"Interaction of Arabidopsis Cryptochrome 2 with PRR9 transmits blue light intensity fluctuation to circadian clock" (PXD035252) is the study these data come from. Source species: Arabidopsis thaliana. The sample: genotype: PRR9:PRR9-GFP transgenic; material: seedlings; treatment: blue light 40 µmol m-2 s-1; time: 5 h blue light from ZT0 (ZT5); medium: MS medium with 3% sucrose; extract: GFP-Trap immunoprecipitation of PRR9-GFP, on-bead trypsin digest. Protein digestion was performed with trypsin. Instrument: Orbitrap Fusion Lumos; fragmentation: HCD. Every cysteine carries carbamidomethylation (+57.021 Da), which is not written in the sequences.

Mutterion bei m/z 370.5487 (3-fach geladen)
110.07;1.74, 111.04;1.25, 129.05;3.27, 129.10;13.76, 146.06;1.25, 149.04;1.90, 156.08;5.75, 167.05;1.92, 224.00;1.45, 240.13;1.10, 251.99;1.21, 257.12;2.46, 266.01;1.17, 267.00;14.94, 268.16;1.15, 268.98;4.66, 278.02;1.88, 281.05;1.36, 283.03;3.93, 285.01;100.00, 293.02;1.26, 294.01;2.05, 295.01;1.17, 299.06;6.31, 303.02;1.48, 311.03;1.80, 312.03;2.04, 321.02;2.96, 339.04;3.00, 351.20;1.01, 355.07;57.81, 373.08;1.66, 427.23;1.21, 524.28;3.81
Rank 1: LKSEKPGLTH 65%
Peak assignments: 156.08 = y1 +H, 257.12 = y2 +T, 427.23 = y4 +GL, 524.28 = y5 +P, 110.07 = H immonium